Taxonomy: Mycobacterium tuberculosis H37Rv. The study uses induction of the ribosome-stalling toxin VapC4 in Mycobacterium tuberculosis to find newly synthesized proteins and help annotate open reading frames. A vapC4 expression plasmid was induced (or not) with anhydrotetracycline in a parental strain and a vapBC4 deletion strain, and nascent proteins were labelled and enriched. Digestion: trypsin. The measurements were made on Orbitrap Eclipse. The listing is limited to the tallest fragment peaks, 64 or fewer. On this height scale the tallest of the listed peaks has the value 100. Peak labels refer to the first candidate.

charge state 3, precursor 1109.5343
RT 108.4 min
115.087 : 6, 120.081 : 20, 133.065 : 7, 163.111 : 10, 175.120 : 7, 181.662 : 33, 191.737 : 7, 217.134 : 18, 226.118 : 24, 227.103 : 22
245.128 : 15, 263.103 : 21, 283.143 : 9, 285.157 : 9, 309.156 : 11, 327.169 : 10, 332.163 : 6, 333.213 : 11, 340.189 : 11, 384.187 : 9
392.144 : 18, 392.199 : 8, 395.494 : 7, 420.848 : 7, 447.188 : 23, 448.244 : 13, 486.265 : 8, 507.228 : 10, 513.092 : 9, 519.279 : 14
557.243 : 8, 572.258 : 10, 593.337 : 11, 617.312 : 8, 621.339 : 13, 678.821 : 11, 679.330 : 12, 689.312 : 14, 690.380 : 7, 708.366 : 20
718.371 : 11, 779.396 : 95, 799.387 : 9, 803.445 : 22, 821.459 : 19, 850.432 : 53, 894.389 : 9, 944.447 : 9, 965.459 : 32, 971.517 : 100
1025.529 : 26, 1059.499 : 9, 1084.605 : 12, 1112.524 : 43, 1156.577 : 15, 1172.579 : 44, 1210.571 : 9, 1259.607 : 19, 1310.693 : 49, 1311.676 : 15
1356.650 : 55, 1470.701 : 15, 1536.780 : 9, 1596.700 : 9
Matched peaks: y3 +VSK = 333.213, y4 +D = 448.244, y5 +A = 519.279, y7 +PY = 779.396, y8 +A = 850.432, y9 +D = 965.459, y10 +F = 1112.524, y11 +F = 1259.607, y12 +P = 1356.650, y12++ = 678.821, y13 +N = 1470.701, b6 = 621.339, b7 +S = 708.366, b8 +I = 821.459, b10 +GF = 1025.529, b11 +M[Oxidation] = 1172.579, b8-H2O = 803.445, internal-PF-CO = 217.134, internal-PQ = 226.118, internal-PF = 245.128, internal-FD = 263.103, internal-GIN = 285.157, internal-PQT-H2O = 309.156, internal-PQT = 327.169, internal-APY = 332.163, internal-PQTG = 384.187, internal-PFF = 392.199, internal-DAPY = 447.188, internal-PFFD = 507.228, F immonium = 120.081
Proposed sequence: LDGVVHSIGFM[Oxidation]PQTGMGINPFFDAPYADVSK
Confidence: moderate
Lower-ranked matches: LDGVVHSIGFMPQTGM[Oxidation]GINPFFDAPYADVSK (very weak)
Protein: Enoyl-[acyl-carrier-protein] reductase [NADH] (inhA, P9WGR1); Observed mass: 3325.581 Da